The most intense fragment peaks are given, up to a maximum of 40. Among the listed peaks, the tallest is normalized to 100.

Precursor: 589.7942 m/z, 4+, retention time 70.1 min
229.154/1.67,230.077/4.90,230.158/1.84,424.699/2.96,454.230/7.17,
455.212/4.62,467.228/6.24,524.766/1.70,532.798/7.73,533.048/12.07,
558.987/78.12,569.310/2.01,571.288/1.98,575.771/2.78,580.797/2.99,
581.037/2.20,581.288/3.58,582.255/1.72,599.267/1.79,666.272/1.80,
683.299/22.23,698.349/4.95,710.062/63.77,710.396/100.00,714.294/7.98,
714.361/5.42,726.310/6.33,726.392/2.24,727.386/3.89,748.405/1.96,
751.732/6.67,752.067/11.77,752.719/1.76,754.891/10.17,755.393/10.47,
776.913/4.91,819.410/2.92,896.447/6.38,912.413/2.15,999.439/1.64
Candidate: TNNKNFEIEEWRDKVIGTY
Est. probability: 0.90
Other contenders: none close
PTMs: none
Mass error: -0.8 ppm
Matched intensity: 9%
Cleavages seen: 5 of 18
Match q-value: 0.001
Taxon: Chlamydomonas reinhardtii
Neutral mass: 2355.148 Da
Residues the ladder does not order: T1-N2, N3-F6, W11-Y19
What each peak is:
424.699: b7++
569.310: y9++
698.349: y11++
714.361: y17+++
754.891: y12++
755.393: y12++ isotope
819.410: y13++

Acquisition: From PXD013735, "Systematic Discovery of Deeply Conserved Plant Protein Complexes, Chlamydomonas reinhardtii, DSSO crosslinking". Material from Chlamydomonas reinhardtii was analysed. Experimental condition: run type: fraction series; strain: UTEX 90; material: whole-cell native extract; treatment: DSSO crosslinking (0.5 mM, 1 hour); extract: size exclusion chromatography fraction of native extract; fraction: SEC fraction 14. The proteins were cleaved with chymotrypsin. Acquired on Orbitrap Fusion Lumos with CID.